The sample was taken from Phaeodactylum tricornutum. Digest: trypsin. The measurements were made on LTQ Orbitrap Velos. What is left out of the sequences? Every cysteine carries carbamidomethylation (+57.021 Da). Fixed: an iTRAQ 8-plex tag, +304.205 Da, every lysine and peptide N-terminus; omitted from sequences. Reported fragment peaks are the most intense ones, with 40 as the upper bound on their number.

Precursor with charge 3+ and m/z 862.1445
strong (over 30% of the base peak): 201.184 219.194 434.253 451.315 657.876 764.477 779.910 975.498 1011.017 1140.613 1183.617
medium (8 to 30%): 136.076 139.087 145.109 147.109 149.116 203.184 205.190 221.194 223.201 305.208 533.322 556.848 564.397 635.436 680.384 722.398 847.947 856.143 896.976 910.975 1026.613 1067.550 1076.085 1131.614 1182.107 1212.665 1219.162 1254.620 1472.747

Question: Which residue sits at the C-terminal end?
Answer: Lysine, written K.

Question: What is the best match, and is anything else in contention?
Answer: EVFKSDEDYVEALK - 0.99

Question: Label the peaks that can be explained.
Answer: 451.315 (y1) | 564.397 (y2) | 635.436 (y3) | 764.477 (y4) | 1026.613 (y6) | 1472.747 (y10) | 1076.085 (y13(2+)) | 434.253 (b1) | 533.322 (b2) | 680.384 (b3) | 556.848 (b4(2+)) | 657.876 (b6(2+)) | 722.398 (b7(2+)) | 779.910 (b8(2+)) | 910.975 (b10(2+)) | 975.498 (b11(2+)) | 1011.017 (b12(2+)) | 1067.550 (b13(2+)) | 856.143 (prec-18(3+)) | 136.076 (imm Y)

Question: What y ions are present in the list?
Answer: y1, y2, y3, y4, y6, y10 and y13.

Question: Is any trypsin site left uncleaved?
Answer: Uncut after K4; total 1.